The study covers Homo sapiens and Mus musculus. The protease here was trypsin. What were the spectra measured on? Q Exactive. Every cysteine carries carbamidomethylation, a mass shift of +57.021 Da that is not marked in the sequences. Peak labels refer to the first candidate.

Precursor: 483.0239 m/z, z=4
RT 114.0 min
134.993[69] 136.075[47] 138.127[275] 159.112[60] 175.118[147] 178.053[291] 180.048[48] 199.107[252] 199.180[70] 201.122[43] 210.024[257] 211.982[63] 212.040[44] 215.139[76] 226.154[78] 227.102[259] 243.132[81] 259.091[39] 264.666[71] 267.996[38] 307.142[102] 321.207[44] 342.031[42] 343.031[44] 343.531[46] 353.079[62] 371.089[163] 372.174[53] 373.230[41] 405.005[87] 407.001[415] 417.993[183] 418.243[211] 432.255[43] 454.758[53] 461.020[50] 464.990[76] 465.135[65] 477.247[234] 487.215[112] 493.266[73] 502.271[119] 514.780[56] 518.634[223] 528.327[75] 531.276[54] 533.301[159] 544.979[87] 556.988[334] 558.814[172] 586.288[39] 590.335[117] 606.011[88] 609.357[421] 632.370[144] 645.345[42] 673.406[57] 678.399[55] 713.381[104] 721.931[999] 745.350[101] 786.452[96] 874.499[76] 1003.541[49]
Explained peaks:
175.118  y1
528.327  y4
264.666  y4^2
321.207  y5^2
609.357  y10^2
673.406  y11^2
721.931  y12^2
786.452  y13^2
556.988  y14^3
417.993  y14^4
606.011  y15^3
454.758  y15^4
487.215  b4
418.243  y14^4+i
Call: [Acetyl]-AFPEPKPRPPELPQKR
Confidence: 0.98
Modified residues: acetylation on the N-terminus; Chemical formula: C89H141N25O23; Calculated monoisotopic mass: 1928.0632 Da; Explained intensity: 35%; Backbone bonds with an ion: 9 of 15; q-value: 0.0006; Organism: Homo sapiens
Likely co-fragmented peptide: LIKGDGEVLEEIVTKER/4 at m/z 482.77, with y3 432.255, y4 533.301, y5 632.370, b7 713.381, y7 874.499, y8 1003.541